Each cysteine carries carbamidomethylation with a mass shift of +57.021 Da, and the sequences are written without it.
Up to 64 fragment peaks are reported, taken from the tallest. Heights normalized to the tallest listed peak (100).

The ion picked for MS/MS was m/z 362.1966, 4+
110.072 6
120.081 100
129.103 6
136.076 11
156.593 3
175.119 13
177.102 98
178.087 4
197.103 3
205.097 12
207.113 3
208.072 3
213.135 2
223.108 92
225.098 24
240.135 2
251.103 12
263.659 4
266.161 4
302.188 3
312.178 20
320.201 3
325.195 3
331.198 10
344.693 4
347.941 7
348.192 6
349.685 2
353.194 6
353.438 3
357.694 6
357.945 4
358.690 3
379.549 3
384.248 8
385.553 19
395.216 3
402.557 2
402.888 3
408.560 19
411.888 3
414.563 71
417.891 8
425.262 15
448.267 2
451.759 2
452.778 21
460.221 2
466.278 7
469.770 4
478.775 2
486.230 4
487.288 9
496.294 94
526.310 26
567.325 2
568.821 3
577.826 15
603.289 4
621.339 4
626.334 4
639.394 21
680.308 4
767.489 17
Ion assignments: imm(H) 110.072 | imm(F) 120.081 | imm(Y) 136.076 | y2++ 156.593 | y1 175.119 | a2 177.102 | internal-SH-CO 197.103 | b2 205.097 | y3++ 213.135 | internal-SY-CO 223.108 | internal-SH 225.098 | internal-SY 251.103 | y4++ 263.659 | internal-HK 266.161 | y7+++ 302.188 | y2 312.178 | y5++ 320.201 | y8+++ 331.198 | y11++++ 347.941 | y11++++ iso1 348.192 | internal-SHK 353.194 | precursor-H2O++++ 357.694 | precursor-H2O++++ iso1 357.945 | y6++ 384.248 | y9+++ 385.553 | y10+++ 414.563 | y3 425.262 | y7++ 452.778 | internal-SHKL 466.278 | y8-H2O++ 487.288 | y8++ 496.294 | y4 526.310 | y9-H2O++ 568.821 | y9++ 577.826 | y10++ 621.339 | y5 639.394 | y6 767.489
Ranking:
- GFSYSHKLTIHR 99%
Modified residues: none; Calculated mass: 1444.7575 Da; Precursor error: -0.2 ppm; Intensity explained: 88%; Bonds covered: 11 of 11; Precursor neutral mass: 1444.757 Da

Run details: Conditions of this sample: run type: standard. The experiment used HCD for fragmentation. The sample consists of synthetic peptides.